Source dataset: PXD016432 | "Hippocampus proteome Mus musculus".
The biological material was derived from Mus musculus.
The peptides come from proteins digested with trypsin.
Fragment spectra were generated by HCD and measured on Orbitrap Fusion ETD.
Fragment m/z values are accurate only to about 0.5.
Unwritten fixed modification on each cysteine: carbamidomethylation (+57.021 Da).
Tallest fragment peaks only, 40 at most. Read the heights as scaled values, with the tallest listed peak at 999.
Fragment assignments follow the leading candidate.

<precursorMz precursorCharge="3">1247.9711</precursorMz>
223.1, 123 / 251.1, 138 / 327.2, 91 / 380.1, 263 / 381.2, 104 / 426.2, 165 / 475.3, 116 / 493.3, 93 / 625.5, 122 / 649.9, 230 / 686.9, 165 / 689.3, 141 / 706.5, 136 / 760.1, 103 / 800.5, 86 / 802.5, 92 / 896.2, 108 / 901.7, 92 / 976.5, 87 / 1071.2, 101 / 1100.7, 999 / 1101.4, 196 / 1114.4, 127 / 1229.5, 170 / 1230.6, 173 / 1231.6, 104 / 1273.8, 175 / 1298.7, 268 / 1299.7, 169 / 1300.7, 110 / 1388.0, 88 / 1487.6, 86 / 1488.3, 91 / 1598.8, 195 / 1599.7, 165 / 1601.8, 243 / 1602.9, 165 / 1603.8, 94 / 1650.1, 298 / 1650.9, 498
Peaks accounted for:
- 327.2: b4-H2O
- 426.2: b5-H2O
- 760.1: y14++
- 800.5: y7
- 1100.7: y31+++
- 1229.5: y11
- 1298.7: b26-H2O++
- 1487.6: y28++
- 1601.8: y30++
- 1650.1: y31++
Interpretation: GLSSVPEVAEVEPTTKADQGLDFAATKAEPSQLDIK
Chance of being right: 0.60